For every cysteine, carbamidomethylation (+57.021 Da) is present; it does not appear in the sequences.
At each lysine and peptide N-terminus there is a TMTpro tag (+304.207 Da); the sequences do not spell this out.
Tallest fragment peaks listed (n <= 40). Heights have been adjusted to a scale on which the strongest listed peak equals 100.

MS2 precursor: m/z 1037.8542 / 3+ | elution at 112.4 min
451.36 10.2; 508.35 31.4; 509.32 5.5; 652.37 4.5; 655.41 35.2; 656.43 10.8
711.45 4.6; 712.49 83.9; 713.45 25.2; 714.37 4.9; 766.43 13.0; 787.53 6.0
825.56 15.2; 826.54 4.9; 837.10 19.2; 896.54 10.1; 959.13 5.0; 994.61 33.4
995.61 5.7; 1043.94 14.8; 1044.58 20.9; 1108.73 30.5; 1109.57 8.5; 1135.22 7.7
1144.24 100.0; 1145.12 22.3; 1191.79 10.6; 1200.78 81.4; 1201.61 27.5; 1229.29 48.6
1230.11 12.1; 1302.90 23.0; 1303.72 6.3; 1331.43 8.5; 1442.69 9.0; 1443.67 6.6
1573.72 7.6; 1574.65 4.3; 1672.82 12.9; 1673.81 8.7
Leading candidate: EFANPTDDTFMVEDAVEAIGFGK
Posterior probability: 99%
Chemical formula: C127[13C]14H213N27[15N]4O45S
Error: +0.1 ppm
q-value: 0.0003
From protein: Synaptic vesicle 2-related protein (SVOP, Q8N4V2)
Taxon: Homo sapiens
Residues the ladder does not order: E1-A3, P5-F10, E13-D14
Identified fragments: 451.36 = y1, 508.35 = y2, 509.32 = y2 13C, 652.37 = b3, 655.41 = y3, 656.43 = y3 13C, 711.45 = y11-H2O(2+), 712.49 = y4, 713.45 = y4 13C, 766.43 = b4, 787.53 = b11(2+), 825.56 = y5, 837.10 = b12(2+), 896.54 = y6, 959.13 = b14(2+), 994.61 = b15(2+), 1043.94 = b16(2+), 1108.73 = b17(2+), 1135.22 = b18-H2O(2+), 1144.24 = b18(2+), 1191.79 = b19-H2O(2+), 1200.78 = b19(2+), 1229.29 = b20(2+), 1302.90 = b21(2+), 1331.43 = b22(2+), 1442.69 = b10, 1443.67 = b10 13C, 1573.72 = b11, 1574.65 = b11 13C, 1672.82 = b12, 1673.81 = b12 13C

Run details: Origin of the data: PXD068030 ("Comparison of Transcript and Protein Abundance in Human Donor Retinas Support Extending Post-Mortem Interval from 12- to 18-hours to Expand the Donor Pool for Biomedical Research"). The biological material was derived from Homo sapiens. Conditions of this sample: material: retina (macular punch inferior to fovea); mixed in multiplex: post-mortem interval 12 h and 18 h, 7 donors; fraction: high pH fraction 25% acetonitrile. The peptides come from proteins digested with trypsin. Measured on Orbitrap Eclipse (CID). Expect fragment mass errors of up to 0.5 m/z.